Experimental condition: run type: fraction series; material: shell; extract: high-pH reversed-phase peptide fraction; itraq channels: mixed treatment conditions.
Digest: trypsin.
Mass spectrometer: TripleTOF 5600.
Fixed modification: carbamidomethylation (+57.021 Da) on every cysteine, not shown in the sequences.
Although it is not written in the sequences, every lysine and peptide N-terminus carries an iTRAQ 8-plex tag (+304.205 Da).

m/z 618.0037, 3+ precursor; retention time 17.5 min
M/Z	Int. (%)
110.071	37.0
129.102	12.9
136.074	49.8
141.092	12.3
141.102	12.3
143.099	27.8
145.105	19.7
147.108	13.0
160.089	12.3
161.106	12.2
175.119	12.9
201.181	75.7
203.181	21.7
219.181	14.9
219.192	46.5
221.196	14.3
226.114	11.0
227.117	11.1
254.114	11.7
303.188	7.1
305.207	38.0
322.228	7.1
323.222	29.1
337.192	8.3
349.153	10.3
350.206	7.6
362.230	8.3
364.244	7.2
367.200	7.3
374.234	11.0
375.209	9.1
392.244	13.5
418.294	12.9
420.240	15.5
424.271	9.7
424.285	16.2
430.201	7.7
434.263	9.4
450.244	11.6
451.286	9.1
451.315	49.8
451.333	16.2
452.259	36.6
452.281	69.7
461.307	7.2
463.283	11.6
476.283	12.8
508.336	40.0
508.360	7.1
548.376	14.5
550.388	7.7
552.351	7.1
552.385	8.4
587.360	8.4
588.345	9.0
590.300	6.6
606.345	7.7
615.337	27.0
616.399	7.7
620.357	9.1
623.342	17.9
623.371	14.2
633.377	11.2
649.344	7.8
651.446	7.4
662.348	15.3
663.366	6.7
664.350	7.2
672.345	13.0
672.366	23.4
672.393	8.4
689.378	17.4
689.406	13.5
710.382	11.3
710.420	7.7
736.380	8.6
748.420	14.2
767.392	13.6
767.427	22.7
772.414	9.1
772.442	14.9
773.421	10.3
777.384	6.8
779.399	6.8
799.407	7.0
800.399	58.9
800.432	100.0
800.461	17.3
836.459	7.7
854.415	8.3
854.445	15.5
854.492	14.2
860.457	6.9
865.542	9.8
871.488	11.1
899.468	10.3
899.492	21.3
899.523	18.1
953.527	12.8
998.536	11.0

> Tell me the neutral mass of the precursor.
1850.989 Da, where the mass equals 3 times (m/z − 1.00728).

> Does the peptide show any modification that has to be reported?
No, none.

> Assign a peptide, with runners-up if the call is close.
- FYGQVVSGSDGK (confident, 99%)

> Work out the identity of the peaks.
800.432 = b4 | 452.281 = b1 | 136.074 = immonium Y | 451.315 = y1 | 508.336 = y2 | 615.337 = b2 | 672.366 = b3 | 767.427 = y5 | 899.492 = b5 | 424.285 = a1 | 854.445 = y6 | 623.371 = y3 | 953.527 = y7 | 349.153 = int(YGQ) | 375.209 = y5-H2O^2 | 587.360 = a2 | 606.345 = y3-NH3

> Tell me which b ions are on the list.
b1, b2, b3, b4 and b5.

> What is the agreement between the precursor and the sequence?
From the calculated m/z, 618.0069, an error of -5.1 ppm follows.

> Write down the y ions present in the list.
y1, y2, y3, y5, y6 and y7.